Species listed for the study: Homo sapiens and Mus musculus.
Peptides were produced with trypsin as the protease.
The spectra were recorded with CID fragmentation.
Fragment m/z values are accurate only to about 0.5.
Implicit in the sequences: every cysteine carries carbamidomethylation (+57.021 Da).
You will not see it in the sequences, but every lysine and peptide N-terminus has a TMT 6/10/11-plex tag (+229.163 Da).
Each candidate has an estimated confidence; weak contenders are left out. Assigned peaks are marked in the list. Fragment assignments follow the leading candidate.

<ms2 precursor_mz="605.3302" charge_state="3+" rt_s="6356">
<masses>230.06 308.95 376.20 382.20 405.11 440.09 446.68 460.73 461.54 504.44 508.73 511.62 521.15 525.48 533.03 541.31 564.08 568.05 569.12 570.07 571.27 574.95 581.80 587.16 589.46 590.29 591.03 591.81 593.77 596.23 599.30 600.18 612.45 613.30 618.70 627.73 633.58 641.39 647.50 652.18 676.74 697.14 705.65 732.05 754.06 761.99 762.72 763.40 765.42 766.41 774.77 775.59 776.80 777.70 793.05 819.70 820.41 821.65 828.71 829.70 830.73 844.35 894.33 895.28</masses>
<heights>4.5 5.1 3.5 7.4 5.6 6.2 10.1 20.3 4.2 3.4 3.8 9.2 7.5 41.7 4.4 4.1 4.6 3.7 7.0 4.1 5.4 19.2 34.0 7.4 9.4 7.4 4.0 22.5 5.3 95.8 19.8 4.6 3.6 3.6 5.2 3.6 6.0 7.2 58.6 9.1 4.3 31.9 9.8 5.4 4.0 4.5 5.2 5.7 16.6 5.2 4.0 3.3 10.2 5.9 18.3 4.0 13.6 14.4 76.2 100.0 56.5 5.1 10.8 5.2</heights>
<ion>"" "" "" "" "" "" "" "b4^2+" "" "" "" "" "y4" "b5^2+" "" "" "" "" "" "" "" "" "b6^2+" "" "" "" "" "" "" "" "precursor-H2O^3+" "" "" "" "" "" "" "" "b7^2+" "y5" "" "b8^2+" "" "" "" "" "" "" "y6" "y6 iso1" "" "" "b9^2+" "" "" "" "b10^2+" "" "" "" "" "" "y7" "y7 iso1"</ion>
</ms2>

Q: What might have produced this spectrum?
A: GKFEELMVCSR, probability 0.99

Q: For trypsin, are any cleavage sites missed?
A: Missed cleavages: 1; C-terminal to K2.